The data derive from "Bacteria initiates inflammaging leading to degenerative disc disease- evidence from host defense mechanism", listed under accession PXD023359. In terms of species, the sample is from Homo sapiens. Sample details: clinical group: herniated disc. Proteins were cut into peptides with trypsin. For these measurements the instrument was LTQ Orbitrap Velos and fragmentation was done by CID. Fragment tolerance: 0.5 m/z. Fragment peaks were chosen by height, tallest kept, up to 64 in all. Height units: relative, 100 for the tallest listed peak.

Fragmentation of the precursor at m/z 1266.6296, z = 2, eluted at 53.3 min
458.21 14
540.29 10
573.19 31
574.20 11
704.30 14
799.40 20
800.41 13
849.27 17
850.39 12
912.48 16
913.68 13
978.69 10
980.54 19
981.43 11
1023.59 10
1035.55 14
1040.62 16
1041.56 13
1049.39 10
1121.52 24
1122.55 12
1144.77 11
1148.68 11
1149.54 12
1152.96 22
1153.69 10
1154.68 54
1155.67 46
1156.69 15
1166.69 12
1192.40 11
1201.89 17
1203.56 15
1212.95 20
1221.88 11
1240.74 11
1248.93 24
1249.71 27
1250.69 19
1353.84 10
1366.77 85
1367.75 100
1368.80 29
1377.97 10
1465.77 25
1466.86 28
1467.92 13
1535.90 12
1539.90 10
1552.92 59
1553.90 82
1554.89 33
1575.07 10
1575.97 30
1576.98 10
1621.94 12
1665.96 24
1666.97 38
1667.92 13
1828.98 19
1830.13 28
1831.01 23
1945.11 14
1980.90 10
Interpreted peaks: 540.29 -> y4, 799.40 -> y6 +C(+57.02)V, 912.48 -> y7 +L, 1040.62 -> y8 +Q, 1154.68 -> y9 +N, 1366.77 -> y11 +VL, 1465.77 -> y12 +V, 1552.92 -> y13 +S, 1665.96 -> y14 +L, 1828.98 -> y15 +Y, 704.30 -> b6, 980.54 -> b8 +YL, 1023.59 -> y8-17, 1249.71 -> y10-18, 849.27 -> b7-18, 1049.39 -> b9-18, 800.41 -> y6 isotope, 850.39 -> b7-18 isotope, 981.43 -> b8 isotope, 1041.56 -> y8 isotope, 1155.67 -> y9 isotope, 1466.86 -> y12 isotope
Hits:
  MPC(+57.02)AEDYLSVVLNQLC(+57.02)VLHE(+14.02)K [85%]
  none of these [15%]
PTMs: carbamidomethylation on C3, carbamidomethylation on C16 and methylation on E20; Precursor error: +8.8 ppm; Bonds covered: 10 of 20; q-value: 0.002; Protein: Albumin (ALB, P02768); Species: Homo sapiens; Residues whose order the peaks leave open: M1-D6, V11-L12, C16-V17, L18-K21